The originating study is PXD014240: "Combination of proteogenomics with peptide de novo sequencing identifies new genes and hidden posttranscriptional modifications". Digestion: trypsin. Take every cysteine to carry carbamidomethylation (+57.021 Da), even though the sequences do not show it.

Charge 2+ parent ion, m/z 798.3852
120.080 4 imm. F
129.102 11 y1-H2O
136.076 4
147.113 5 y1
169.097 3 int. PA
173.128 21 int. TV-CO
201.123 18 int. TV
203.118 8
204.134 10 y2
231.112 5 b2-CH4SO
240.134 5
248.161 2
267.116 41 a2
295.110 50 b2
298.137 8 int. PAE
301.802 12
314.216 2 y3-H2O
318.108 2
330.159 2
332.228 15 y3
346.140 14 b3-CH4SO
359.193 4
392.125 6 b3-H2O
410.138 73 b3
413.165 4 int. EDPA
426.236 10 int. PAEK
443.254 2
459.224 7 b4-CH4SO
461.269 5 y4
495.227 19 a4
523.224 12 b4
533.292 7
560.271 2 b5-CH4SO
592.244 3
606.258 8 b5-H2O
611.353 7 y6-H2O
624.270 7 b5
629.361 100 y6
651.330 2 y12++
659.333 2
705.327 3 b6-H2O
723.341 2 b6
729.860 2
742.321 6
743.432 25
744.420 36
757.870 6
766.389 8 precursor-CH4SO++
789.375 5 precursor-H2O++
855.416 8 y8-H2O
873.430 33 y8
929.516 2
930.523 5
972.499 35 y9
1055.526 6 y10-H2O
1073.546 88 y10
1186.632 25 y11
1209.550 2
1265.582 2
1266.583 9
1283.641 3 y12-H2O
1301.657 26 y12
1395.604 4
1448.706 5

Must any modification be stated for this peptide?
Yes. Modification(s): oxidation on M1.

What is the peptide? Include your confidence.
M[+15.9949]FDITVEDPAEKGK 99%